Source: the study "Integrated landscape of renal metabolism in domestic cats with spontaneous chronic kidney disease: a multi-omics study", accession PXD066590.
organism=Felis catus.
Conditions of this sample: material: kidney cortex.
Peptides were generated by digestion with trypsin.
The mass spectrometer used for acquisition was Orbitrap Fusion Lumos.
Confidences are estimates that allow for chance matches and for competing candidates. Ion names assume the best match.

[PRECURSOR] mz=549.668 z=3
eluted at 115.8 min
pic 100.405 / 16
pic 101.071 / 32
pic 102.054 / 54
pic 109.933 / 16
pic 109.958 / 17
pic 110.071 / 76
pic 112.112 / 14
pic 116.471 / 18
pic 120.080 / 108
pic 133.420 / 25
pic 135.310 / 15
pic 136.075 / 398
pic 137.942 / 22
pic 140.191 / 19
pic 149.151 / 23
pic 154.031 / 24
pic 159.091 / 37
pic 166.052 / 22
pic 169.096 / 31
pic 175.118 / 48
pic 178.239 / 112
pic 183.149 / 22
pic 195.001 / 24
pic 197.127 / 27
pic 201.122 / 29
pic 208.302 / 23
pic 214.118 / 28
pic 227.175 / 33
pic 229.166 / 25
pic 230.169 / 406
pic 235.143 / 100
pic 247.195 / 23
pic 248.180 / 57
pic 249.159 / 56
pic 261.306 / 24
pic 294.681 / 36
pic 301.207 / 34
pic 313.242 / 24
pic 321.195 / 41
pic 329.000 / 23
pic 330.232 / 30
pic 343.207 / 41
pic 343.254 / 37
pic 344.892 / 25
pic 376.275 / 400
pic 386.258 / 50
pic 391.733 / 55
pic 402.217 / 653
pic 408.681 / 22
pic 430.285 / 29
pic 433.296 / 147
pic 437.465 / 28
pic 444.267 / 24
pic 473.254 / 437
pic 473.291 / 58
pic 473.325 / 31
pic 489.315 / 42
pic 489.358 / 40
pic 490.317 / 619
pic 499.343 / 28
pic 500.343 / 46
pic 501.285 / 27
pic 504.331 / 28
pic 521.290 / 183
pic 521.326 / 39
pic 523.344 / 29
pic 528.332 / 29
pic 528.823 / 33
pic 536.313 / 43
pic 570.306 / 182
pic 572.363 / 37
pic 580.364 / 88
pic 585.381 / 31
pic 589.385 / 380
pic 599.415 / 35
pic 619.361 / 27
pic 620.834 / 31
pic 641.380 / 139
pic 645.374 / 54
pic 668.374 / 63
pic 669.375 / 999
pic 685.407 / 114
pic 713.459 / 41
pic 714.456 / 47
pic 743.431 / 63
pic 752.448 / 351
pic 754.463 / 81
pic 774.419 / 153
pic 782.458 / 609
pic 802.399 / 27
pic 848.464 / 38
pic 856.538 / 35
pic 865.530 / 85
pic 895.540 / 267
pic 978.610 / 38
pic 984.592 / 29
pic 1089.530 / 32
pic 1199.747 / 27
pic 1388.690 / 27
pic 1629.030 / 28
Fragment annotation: y1 +K(+229.16) at 376.275; y2 +N at 490.317; y3 +V at 589.385; y4 +Y at 752.448; y5 +L at 865.530; y6 +I at 978.610; b1 +(+229.16)-A at 301.207; b3 +GD at 473.254; b4 +P at 570.306; b5 +V at 669.375; b6 +I at 782.458; b7 +L at 895.540; y2-NH3 at 473.291; y3-NH3 at 572.363; a2 at 330.232; a5 at 641.380; a6 at 754.463; internal-PV at 197.127; internal-VN at 214.118; internal-IL at 227.175; immonium Y at 136.075; intact tag at 230.169
Sequence: (+229.16)-AGDPVILYVNK(+229.16) (confident)
PTMs: a TMT 6/10/11-plex tag on the N-terminus and a TMT 6/10/11-plex tag on K11 | Elemental formula: C71[13C]8H129N15[15N]2O20 | Calculated monoisotopic mass: 1645.9809 Da | Intensity explained: 59% | Bonds covered: 9 of 10 | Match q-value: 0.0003 | Order taken from the database: G2-D3